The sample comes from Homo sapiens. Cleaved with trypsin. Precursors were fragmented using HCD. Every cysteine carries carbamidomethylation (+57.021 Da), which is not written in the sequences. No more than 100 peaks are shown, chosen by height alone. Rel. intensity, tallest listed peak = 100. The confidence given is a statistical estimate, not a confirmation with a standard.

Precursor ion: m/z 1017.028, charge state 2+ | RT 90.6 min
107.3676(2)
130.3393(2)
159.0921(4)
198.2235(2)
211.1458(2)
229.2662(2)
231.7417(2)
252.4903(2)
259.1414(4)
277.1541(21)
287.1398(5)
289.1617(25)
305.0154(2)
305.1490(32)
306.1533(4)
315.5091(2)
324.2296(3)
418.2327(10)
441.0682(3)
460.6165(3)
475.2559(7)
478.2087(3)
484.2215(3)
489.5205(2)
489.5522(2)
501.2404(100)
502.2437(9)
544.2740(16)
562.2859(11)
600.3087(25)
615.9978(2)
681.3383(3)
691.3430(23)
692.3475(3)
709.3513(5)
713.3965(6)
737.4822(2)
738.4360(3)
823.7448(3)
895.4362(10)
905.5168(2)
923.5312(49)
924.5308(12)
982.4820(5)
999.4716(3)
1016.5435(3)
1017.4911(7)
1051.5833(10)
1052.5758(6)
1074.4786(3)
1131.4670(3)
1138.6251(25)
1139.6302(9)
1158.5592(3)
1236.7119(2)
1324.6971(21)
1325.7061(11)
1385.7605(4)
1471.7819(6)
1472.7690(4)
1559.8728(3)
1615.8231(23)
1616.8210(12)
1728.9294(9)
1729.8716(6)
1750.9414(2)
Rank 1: [Acetyl]-VYIGSFWSQPLLVPDNR
Confidence in the match: confident, 99%
Not ruled out: none
Formula: C96H141N23O26; Calculated mass: 2032.0418 Da; Share of listed intensity explained: 83%; Measured neutral mass: 2032.041 Da; Residues whose order the peaks leave open: V1-Y2, P10-L11, P14-D15, N16-R17
What each peak is: 159.0921 imm W, 211.1458 int(PL), 277.1541 a2+, 287.1398 b2-H2O+, 289.1617 y2+, 305.1490 b2+, 306.1533 b2+ isotope, 324.2296 int(PLL), 418.2327 b3+, 475.2559 b4+, 478.2087 int(GSFW), 484.2215 y4-NH3+, 501.2404 y4+, 502.2437 y4+ isotope, 544.2740 b5-H2O+, 562.2859 b5+, 600.3087 y5+, 691.3430 b6-H2O+, 692.3475 b6-H2O+ isotope, 709.3513 b6+, 713.3965 y6+, 895.4362 b7+, 905.5168 y8-H2O+, 923.5312 y8+, 924.5308 y8+ isotope, 1051.5833 y9+, 1138.6251 y10+, 1139.6302 y10+ isotope, 1324.6971 y11+, 1325.7061 y11+ isotope, 1471.7819 y12+, 1615.8231 y14+, 1616.8210 y14+ isotope